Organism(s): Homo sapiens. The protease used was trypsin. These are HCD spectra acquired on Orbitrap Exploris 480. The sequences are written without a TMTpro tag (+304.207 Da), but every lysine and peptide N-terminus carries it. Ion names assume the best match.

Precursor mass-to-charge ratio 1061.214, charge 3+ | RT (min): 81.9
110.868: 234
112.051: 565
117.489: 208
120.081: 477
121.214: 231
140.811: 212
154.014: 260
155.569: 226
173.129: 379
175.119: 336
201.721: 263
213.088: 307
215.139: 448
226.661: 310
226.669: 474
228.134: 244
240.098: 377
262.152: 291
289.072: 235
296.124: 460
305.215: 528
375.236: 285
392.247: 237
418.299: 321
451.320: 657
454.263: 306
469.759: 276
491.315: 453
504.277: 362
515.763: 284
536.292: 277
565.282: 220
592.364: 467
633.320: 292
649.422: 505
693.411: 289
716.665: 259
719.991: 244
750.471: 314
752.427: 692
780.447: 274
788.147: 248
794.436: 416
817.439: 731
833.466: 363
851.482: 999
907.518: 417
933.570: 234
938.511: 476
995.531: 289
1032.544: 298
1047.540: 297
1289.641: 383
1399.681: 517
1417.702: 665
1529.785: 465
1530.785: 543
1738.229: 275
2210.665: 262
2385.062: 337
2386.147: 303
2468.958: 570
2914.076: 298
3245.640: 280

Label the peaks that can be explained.
175.119 is y1+ | 262.152 is y2+ | 305.215 is whole tag | 375.236 is y3+ | 392.247 is b1+ | 491.315 is b2+ | 504.277 is y4+ | 592.364 is b3+ | 633.320 is y5+ | 693.411 is b4+ | 780.447 is b5+ | 817.439 is y7+ | 833.466 is b6-H2O+ | 851.482 is b6+ | 938.511 is b7+ | 995.531 is b8+ | 1399.681 is y12-NH3+ | 1529.785 is y13+ | 1530.785 is y13+ iso1

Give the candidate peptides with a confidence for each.
1) SVTTSASGSENLTLIQQEVDALEELSR: 99%

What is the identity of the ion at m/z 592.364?
The peak at m/z 592.364 is b3+: the first 3 residues (SVT), charge 1+.

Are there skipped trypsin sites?
No, none.

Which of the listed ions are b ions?
b1, b2, b3, b4, b5, b6, b7 and b8.

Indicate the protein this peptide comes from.
Golgi pH regulator A (GPR89A, B7ZAQ6), residues 233 to 259.